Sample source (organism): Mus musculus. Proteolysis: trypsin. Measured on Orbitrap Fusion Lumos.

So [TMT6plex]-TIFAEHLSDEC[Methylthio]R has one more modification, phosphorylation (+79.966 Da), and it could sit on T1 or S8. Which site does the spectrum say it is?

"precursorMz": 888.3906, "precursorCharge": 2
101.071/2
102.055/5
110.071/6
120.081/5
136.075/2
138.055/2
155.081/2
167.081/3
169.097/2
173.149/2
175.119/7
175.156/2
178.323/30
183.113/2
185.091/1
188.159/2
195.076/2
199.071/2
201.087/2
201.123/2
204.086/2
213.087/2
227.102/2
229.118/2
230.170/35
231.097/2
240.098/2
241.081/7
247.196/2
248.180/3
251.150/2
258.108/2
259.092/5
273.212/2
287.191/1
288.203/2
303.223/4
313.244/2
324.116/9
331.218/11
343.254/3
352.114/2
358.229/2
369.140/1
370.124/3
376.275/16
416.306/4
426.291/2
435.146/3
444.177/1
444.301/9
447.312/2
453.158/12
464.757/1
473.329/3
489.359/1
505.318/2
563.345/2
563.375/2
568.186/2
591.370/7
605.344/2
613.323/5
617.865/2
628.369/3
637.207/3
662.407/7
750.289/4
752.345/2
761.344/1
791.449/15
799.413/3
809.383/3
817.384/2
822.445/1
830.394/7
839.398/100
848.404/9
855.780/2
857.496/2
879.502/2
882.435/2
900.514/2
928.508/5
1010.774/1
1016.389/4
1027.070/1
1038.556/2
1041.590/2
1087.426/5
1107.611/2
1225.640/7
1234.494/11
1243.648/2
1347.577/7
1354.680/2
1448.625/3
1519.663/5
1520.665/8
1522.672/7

The site turns out to be S8: [TMT6plex]-TIFAEHLS[Phospho]DEC[Methylthio]R. ion(s): b1 at 331.218, b2 at 444.301 and b5 at 791.449 | fits: S8 | does not fit: T1.

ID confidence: confident, 99%
Identified fragments:
y1 +R: 175.119
y2 +C[Methylthio]: 324.116
y3 +E: 453.158
y4 +D: 568.186
b1 +[TMT6plex]-T: 331.218
b2 +I: 444.301
b3 +F: 591.370
b4 +A: 662.407
b5 +E: 791.449
b6 +H: 928.508
b6 2+: 464.757
b7 +L: 1041.590
y3-H2O: 435.146
y5-H3PO4: 637.207
y6-H3PO4: 750.289
y7-H3PO4 2+: 444.177
y8-H3PO4: 1016.389
y9-H3PO4: 1087.426
y10-H3PO4: 1234.494
y11-H3PO4: 1347.577
b2-H2O: 426.291
b9-H3PO4: 1225.640
b9-H3PO4 2+: 613.323
b10-H3PO4: 1354.680
b11-H3PO4 2+: 752.345
a1: 303.223
a2: 416.306
a3: 563.375
a6: 900.514
precursor-H3PO4 2+: 839.398
internal AE: 201.087
internal HL: 251.150
imm(E): 102.055
imm(H): 110.071
imm(F): 120.081
intact tag: 230.170